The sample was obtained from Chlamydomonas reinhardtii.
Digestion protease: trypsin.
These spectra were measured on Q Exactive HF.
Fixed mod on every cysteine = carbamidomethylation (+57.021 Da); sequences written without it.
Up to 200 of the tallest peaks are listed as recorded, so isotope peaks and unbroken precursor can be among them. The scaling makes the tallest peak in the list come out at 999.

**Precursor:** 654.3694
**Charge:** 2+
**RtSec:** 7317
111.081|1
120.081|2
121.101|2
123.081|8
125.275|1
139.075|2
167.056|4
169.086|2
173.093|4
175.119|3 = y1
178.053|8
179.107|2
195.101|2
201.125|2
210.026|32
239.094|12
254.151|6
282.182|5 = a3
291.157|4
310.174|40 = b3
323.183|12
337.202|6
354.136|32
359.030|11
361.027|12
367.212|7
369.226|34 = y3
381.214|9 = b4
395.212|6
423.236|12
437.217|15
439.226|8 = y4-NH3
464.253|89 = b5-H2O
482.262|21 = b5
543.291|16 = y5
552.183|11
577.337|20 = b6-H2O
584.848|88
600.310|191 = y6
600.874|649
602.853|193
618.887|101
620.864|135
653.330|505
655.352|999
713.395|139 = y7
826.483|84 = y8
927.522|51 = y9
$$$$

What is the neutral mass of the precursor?
With 1.00728 as the proton mass, (m/z − 1.00728) × 2 = 1306.724 Da.

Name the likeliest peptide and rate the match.
[-17.0265]-QVVATLLGSSPPR (0.99)

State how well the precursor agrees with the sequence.
By calculation the m/z is 654.3695, which means an error of -0.2 ppm.

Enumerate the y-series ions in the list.
y1, y3, y5, y6, y7, y8 and y9.

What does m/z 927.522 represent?
The ion at m/z 927.522 is y9, corresponding to the last 9 residues (TLLGSSPPR), charge 1+.